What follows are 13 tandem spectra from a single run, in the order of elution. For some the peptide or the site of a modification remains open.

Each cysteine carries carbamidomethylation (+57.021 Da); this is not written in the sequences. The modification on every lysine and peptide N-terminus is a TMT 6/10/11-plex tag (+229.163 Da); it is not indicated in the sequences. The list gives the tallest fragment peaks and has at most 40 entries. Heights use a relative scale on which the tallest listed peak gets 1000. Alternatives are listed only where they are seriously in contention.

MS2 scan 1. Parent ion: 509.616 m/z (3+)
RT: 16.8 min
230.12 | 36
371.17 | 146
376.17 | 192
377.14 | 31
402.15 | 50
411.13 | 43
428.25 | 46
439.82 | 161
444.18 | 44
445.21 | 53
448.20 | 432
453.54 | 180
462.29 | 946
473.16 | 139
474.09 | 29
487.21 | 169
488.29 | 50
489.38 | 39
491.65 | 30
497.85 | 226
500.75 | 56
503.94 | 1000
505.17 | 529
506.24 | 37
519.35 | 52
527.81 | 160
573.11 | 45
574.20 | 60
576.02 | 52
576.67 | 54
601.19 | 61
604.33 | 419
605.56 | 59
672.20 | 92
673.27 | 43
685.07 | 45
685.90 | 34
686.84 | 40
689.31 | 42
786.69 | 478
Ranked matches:
1) QN(deam)GAANHVEK, probability 90%
2) Q(deam)NGAANHVEK, probability 10%
The fragments leave the site open.
PTMs: deamidation on N2
Theoretical neutral mass: 1525.8255 Da
Bond coverage: 6 of 9
Assignments for the leading candidate: 462.29 -> b7 2+ | 604.33 -> y3 | 376.17 -> y1 | 453.54 -> b7-H2O 2+ or b7-NH3 2+ | 487.21 -> y2-H2O | 527.81 -> y8 2+ | 371.17 -> y4 2+ | 473.16 -> b2 | 672.20 -> b5 | 601.19 -> b4 | 445.21 -> a2 | 428.25 -> y5 2+ | 673.27 -> b5 isotope | 377.14 -> y1 isotope | 474.09 -> b2 isotope

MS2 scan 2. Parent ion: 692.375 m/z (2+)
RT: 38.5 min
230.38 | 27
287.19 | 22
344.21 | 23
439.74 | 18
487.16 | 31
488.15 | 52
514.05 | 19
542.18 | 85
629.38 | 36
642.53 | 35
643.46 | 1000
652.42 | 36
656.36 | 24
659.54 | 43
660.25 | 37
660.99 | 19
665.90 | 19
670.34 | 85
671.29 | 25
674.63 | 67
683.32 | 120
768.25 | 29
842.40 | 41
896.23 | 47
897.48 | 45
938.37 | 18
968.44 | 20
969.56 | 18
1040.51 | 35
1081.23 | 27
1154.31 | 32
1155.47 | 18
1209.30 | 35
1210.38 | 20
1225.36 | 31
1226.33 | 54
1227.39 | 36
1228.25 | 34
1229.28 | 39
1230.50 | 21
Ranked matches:
1) GGPTPQ(deam)EAIQR, probability 95%
PTMs: deamidation on Q6
Theoretical neutral mass: 1382.7357 Da
Bond coverage: 6 of 10
Assignments: 683.32 -> parent-H2O 2+ | 542.18 -> b4 | 842.40 -> y7 | 1040.51 -> y9 | 487.16 -> y4 | 768.25 -> b6 | 344.21 -> b2 | 287.19 -> b1 | 968.44 -> b8

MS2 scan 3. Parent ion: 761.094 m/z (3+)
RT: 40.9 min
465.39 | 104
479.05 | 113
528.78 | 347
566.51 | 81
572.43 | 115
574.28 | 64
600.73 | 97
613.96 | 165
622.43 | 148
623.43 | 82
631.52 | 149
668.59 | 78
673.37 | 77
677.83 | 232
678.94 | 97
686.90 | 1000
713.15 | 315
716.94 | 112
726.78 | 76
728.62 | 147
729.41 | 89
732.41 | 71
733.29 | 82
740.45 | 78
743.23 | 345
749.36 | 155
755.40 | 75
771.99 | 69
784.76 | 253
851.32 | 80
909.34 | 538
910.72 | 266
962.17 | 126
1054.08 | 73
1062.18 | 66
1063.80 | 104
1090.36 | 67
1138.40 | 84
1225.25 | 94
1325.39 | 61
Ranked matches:
1) KQNQVSTQPVPQEPSR, probability 99%
PTMs: only the fixed ones
Theoretical neutral mass: 2280.2592 Da
Bond coverage: 7 of 15
Organism: Mus musculus
Assignments: 686.90 -> b8 2+ | 909.34 -> y8 | 528.78 -> b5 2+ | 713.15 -> y6 | 784.76 -> b10 2+ | 677.83 -> b8-H2O 2+ | 962.17 -> b13 2+ | 572.43 -> b6 2+ | 479.05 -> b4 2+ | 1225.25 -> y11 | 1138.40 -> y10 | 1054.08 -> b15 2+

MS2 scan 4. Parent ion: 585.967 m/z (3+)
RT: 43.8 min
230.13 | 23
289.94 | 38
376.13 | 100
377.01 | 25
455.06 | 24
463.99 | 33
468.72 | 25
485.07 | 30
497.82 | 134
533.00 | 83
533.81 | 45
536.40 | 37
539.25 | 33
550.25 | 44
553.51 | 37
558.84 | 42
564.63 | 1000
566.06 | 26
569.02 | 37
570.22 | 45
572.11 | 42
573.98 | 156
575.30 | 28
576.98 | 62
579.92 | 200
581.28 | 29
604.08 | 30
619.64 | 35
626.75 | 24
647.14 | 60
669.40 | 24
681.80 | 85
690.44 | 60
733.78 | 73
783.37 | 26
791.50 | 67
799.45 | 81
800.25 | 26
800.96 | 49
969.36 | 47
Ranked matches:
1) SM(ox)PLIGEHQVEDR, probability 95%
PTMs: oxidation on M2
Theoretical neutral mass: 1754.8824 Da
Bond coverage: 5 of 12
Assignments: 579.92 -> parent-H2O 3+ | 533.00 -> y9-H2O 2+ | 733.78 -> b11 2+ | 791.50 -> b12 2+ | 969.36 -> y8 | 783.37 -> y6 | 669.40 -> b10 2+

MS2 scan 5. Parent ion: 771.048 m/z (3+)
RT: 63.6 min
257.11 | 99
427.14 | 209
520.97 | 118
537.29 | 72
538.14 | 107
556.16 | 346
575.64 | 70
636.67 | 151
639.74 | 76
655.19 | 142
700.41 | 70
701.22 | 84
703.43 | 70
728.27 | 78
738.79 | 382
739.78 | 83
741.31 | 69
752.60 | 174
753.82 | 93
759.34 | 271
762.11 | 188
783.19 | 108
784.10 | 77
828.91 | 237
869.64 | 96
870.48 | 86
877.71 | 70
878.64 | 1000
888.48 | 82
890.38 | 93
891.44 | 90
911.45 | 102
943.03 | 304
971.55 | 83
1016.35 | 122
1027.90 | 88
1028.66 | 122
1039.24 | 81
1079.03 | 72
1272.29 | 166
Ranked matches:
1) LEQQCQQQQQQVEGLTH, probability 99%
PTMs: only the fixed ones
Theoretical neutral mass: 2310.1225 Da
Bond coverage: 12 of 16
Organism: Mus musculus
Assignments: 878.64 -> b12 2+ | 556.16 -> y5 | 943.03 -> b13 2+ | 828.91 -> b11 2+ | 427.14 -> y4 | 1272.29 -> b8 | 636.67 -> b8 2+ | 655.19 -> y6 | 1016.35 -> b6 | 783.19 -> y7 | 538.14 -> y5-H2O | 911.45 -> y8 or y15-H2O 2+ | 257.11 -> y2 | 1027.90 -> b15 2+ | 701.22 -> b9 2+ | 971.55 -> b14 2+ | 888.48 -> b5 | 1039.24 -> y9 | 728.27 -> b4 | 1079.03 -> b16 2+ | 703.43 -> y12-H2O 2+

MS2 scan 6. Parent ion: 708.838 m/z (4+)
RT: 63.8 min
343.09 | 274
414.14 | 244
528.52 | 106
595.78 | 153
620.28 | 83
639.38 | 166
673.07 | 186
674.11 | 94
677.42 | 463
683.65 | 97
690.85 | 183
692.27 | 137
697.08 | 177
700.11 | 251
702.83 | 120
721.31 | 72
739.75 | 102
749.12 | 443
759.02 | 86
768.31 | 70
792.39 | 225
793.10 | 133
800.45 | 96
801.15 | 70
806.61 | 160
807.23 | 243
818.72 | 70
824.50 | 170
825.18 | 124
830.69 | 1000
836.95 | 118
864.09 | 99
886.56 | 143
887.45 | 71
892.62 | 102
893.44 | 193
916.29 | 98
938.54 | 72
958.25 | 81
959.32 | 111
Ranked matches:
1) RQPMPSPSEGSLSSGGMDQGSDAPAR as its M+1 isotope, probability 90%
PTMs: only the fixed ones
Theoretical neutral mass: 2830.3177 Da
Bond coverage: 10 of 25
Assignments: 749.12 -> b12 2+ | 343.09 -> y3 | 414.14 -> y4 | 792.39 -> b13 2+ | 673.07 -> y7 | 692.27 -> b11 2+ | 916.29 -> y9 | 674.11 -> y7 isotope | 620.28 -> b9 2+ | 958.25 -> b17 2+ | 768.31 -> y16 2+ | 801.15 -> y8

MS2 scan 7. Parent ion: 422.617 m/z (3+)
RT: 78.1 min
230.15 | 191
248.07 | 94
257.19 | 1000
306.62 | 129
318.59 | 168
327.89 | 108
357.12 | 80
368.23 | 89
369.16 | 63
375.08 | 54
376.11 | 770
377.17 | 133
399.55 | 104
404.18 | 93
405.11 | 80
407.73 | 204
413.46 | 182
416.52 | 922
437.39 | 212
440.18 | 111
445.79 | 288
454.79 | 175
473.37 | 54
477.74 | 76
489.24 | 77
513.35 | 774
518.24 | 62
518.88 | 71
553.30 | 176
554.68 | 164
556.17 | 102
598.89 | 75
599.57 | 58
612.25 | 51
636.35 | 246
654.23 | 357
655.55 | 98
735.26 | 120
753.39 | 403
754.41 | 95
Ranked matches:
1) PIITVHK, probability 98%
PTMs: only the fixed ones
Theoretical neutral mass: 1264.8273 Da
Bond coverage: 5 of 6
Assignments: 257.19 -> y2 2+ | 416.52 -> parent-H2O 3+ | 513.35 -> y2 | 376.11 -> y1 | 753.39 -> b5 | 654.23 -> b4 | 445.79 -> b6 2+ | 636.35 -> b4-H2O | 553.30 -> b3 | 318.59 -> b4-H2O 2+ | 306.62 -> y3 2+ | 440.18 -> b2 | 327.89 -> b4 2+ | 754.41 -> b5 isotope | 368.23 -> b5-H2O 2+ | 357.12 -> y4 2+ | 612.25 -> y3

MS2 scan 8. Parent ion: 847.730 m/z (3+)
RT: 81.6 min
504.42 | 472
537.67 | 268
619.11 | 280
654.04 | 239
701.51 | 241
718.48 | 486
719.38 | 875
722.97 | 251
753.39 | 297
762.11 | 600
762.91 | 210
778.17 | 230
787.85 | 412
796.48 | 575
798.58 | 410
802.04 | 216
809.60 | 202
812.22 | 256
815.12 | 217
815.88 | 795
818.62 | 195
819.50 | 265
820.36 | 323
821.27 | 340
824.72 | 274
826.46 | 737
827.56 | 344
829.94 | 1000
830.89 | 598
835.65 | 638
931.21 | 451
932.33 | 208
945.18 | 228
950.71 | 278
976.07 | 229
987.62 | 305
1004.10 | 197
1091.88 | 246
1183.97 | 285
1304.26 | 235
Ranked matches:
1) NVADLDSFQSESSSPQDSNQR as its M+1 isotope, probability 85%
PTMs: only the fixed ones
Theoretical neutral mass: 2539.1626 Da
Bond coverage: 8 of 20
Organism: Mus musculus
Assignments: 762.11 -> b12 2+ | 796.48 -> b13-H2O 2+ | 718.48 -> b11 2+ | 504.42 -> y4 | 931.21 -> y8 | 798.58 -> y14 2+ | 1183.97 -> b20 2+ | 619.11 -> y5 | 654.04 -> b10 2+ | 932.33 -> y8 isotope

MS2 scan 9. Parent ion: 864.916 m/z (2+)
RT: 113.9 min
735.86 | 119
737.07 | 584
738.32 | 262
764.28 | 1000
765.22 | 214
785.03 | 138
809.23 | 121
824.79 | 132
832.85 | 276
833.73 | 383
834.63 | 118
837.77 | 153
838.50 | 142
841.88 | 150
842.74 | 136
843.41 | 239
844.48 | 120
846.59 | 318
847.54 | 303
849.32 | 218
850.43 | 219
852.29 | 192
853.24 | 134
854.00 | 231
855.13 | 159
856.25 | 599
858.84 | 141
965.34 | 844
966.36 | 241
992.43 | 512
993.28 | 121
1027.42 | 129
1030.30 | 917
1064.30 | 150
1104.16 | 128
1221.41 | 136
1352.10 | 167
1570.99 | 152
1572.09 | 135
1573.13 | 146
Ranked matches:
1) FMNDIDVSGTMNR, probability 99%
PTMs: only the fixed ones
Theoretical neutral mass: 1727.8174 Da
Bond coverage: 5 of 12
Organism: Mus musculus
Assignments: 764.28 -> y7 | 965.34 -> b6 | 856.25 -> parent-H2O 2+ | 737.07 -> b4 | 992.43 -> y9 | 966.36 -> b6 isotope | 850.43 -> b5 | 765.22 -> y7 isotope | 1064.30 -> b7 | 1221.41 -> y11 | 993.28 -> y9 isotope

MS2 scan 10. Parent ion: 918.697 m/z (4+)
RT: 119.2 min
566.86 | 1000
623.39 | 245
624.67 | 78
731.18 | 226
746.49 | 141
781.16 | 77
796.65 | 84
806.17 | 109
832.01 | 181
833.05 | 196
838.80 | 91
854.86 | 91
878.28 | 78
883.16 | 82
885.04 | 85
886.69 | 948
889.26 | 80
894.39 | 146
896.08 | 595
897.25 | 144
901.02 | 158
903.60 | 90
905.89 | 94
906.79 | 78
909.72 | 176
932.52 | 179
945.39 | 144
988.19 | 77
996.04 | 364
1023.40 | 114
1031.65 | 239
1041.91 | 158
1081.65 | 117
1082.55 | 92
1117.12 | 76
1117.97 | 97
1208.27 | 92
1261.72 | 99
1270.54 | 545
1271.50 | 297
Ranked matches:
1) SWDYIEGQTEATATVNSESQIPDSN(deam)GERK, probability 80%
Assignments: 566.86 -> y8 2+ | 896.08 -> y14 2+ | 1270.54 -> b21 2+ | 996.04 -> y16 2+ | 623.39 -> y9 2+ | 1031.65 -> y17 2+ | 932.52 -> b15-H2O 2+ | 1041.91 -> b17 2+ | 894.39 -> b5 | 945.39 -> y15 2+ | 1023.40 -> b6 | 1261.72 -> b21-H2O 2+ | 1117.97 -> y19 2+ | 838.80 -> y13 2+ | 781.16 -> b4

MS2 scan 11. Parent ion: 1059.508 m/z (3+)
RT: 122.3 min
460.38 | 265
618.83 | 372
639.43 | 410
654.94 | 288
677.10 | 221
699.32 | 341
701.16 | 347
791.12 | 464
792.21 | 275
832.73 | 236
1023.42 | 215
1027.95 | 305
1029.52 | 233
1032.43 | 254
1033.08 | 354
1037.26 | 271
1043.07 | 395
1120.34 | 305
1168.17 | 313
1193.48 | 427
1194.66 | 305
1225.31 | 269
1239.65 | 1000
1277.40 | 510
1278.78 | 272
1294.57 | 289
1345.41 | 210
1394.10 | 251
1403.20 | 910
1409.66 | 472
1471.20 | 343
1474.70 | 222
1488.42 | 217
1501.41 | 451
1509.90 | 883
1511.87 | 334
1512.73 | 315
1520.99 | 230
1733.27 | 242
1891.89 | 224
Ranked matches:
1) ETESDFDN(deam)CAVCIEGYKPNDVVR, probability 35%
2) ETESDFDNCAVCIEGYKPN(deam)DVVR, probability 10%
The fragments leave the site open.
Assignments for the leading candidate: 1239.65 -> b17 2+ | 1409.66 -> y22 2+ | 791.12 -> b5 | 1501.41 -> b22 2+ | 1193.48 -> y18 2+ | 699.32 -> y6 | 1168.17 -> b8 | 1120.34 -> y17 2+ | 1294.57 -> y20 2+ | 792.21 -> b5 isotope | 1278.78 -> b18-H2O 2+ | 1394.10 -> b20-NH3 2+ or b20-H2O 2+ | 1345.41 -> b19 2+

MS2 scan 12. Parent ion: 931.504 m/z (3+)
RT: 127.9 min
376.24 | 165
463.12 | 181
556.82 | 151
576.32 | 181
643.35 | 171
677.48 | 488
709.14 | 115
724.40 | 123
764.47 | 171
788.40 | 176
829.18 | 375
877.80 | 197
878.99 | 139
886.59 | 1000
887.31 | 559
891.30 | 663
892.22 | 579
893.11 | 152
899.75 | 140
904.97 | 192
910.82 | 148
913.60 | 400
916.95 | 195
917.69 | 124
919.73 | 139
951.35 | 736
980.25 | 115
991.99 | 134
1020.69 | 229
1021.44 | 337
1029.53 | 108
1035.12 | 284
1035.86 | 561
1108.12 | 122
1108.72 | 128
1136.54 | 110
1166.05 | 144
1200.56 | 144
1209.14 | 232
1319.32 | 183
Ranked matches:
1) RNGLLSNQLQSSEDEPAFISK as its M+1 isotope, probability 30%
Assignments: 886.59 -> b14 2+ | 951.35 -> b15 2+ | 891.30 -> y6 | 677.48 -> b10 2+ | 829.18 -> b13 2+ | 1035.12 -> b17 2+ | 1020.69 -> y7 | 576.32 -> y3 | 463.12 -> y2 | 764.47 -> b12 2+ | 376.24 -> y1 | 556.82 -> b8 2+ | 1108.72 -> b18 2+

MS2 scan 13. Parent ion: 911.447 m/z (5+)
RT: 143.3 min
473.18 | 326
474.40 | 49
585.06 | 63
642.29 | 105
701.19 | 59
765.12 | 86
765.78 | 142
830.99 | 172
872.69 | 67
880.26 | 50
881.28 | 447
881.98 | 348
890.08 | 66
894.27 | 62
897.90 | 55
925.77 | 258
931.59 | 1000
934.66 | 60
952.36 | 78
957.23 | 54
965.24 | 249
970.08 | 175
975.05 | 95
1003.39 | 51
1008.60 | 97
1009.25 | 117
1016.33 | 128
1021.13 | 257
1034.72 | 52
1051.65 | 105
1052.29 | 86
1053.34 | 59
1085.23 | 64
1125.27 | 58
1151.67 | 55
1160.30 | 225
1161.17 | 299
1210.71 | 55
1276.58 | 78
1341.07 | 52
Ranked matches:
1) IELPNSTSTEVEMTPSSEASEPVQN(deam)GNLSHNIEAADAPK, probability 25%
2) IELPN(deam)STSTEVEMTPSSEASEPVQNGNLSHNIEAADAPK, probability 15%
3) IELPNSTSTEVEMTPSSEASEPVQNGNLSHN(deam)IEAADAPK, probability 5%
The fragments leave the site open.
Assignments for the leading candidate: 931.59 -> y25 3+ | 473.18 -> y2 | 1161.17 -> y20 2+ | 965.24 -> y26 3+ | 830.99 -> b13 2+ | 1009.25 -> y27 3+ | 642.29 -> y4-NH3 | 1276.58 -> y10-H2O | 1151.67 -> b20-H2O 2+

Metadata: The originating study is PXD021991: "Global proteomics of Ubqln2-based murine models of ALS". Organisms in this study: Homo sapiens and Mus musculus. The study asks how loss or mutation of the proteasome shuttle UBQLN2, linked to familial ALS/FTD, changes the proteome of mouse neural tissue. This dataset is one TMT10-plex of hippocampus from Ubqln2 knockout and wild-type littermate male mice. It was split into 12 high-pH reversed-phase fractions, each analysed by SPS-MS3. Conditions of this sample: material: hippocampus; tmt channels: Ubqln2 knockout and wild type littermates mixed; method: TMT10-plex SPS-MS3, Orbitrap Fusion; fraction: 8. The protein sample was treated with trypsin for digestion. For these spectra the fragmentation method was CID. Fragments were measured at unit resolution, so match them within 0.5 m/z.